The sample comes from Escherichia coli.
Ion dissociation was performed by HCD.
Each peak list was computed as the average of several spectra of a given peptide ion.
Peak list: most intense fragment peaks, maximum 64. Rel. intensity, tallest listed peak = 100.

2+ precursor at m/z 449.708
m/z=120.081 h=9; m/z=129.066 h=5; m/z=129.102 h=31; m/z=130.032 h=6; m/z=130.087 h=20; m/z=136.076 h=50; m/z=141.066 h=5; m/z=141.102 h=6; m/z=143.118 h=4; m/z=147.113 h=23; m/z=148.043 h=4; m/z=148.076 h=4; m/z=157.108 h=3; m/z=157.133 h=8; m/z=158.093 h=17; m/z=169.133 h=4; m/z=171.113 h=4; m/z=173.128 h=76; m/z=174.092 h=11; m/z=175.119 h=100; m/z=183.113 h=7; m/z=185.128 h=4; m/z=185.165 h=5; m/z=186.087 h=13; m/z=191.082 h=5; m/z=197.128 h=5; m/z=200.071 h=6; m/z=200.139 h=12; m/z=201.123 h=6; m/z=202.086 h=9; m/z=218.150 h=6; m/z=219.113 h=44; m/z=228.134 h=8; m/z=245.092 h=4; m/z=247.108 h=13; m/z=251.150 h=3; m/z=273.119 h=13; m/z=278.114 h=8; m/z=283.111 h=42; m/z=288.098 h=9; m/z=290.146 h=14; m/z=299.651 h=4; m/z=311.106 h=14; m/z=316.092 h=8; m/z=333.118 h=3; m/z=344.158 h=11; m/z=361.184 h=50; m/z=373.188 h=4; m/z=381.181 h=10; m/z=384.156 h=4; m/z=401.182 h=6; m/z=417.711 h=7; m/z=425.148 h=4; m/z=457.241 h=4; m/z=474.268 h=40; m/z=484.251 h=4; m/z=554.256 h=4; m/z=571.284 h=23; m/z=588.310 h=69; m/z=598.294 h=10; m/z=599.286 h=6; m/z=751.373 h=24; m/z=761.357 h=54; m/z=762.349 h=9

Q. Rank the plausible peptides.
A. M[Oxidation]YNIADR (high, 99%)

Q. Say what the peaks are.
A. {"imm. Y": 136.076, "y(1)-H2O": 157.108, "int(IA-CO)": 157.133, "y(1)-NH3": 158.093, "y(1)": 175.119, "int(IA)": 185.128, "int(NI-CO)": 200.139, "int(NI)": 228.134, "b(2)-CH4SO": 247.108, "y(2)-NH3": 273.119, "int(YN)": 278.114, "a(2)": 283.111, "y(2)": 290.146, "b(2)": 311.106, "y(3)-NH3": 344.158, "y(3)": 361.184, "p-CH4SO++": 417.711, "b(3)": 425.148, "y(4)-NH3": 457.241, "y(4)": 474.268, "y(5)-NH3": 571.284, "y(5)": 588.310, "y(6)": 751.373}